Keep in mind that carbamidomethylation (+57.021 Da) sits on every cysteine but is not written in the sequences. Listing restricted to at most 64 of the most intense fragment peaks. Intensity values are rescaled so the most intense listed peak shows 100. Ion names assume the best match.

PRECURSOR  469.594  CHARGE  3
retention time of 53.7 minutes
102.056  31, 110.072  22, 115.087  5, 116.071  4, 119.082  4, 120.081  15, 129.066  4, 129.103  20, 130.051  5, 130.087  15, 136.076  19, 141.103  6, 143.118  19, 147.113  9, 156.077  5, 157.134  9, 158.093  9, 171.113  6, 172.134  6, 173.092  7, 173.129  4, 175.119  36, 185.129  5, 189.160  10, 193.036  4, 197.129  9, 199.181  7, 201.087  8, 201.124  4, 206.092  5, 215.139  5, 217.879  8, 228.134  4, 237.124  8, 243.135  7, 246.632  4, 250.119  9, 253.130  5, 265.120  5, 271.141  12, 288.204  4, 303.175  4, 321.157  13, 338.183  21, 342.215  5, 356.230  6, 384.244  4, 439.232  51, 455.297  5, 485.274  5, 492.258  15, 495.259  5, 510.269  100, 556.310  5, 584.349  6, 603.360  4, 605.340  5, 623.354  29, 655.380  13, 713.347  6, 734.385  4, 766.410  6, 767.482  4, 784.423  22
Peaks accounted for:
m/z 102.06: immonium E
m/z 136.08: immonium Y
m/z 157.13: internal IA-CO
m/z 158.09: y1-NH3
m/z 173.09: internal AT
m/z 175.12: y1
m/z 185.13: internal IA
m/z 201.09: internal EA
m/z 215.14: internal LE-CO
m/z 237.12: internal TY-CO
m/z 243.14: internal LE
m/z 246.63: y4-H2O 2+
m/z 265.12: internal TY
m/z 303.18: y5-H2O 2+
m/z 321.16: y2-NH3
m/z 338.18: y2
m/z 342.22: b2
m/z 356.23: internal K(+114.04)L
m/z 439.23: y3
m/z 455.30: b3
m/z 485.27: internal K(+114.04)LE
m/z 492.26: y4-H2O
m/z 510.27: y4
m/z 556.31: internal K(+114.04)LEA
m/z 605.34: y5-H2O
m/z 623.35: y5
m/z 655.38: b5
m/z 734.39: y6-H2O
m/z 766.41: b6-H2O
m/z 784.42: b6
Rank 1: VK(+114.04)LEAEIATYR
Posterior probability: 99%
Chemical formula: C62H103N17O20
Calculated monoisotopic mass: 1405.7565 Da
Explained intensity: 64%
Backbone bonds with an ion: 8 of 10
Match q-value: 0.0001
Source protein: Keratin, type I cytoskeletal 18 (KRT18, P05783)
Position in protein: 371-381
Organism: Homo sapiens
Order not fixed by the main ion series: V1-K2, E4-A5

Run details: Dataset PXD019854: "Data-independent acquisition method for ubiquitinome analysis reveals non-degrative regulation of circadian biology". The sample under study is from Homo sapiens. Digested with trypsin. Instrument and fragmentation method: Q Exactive, HCD.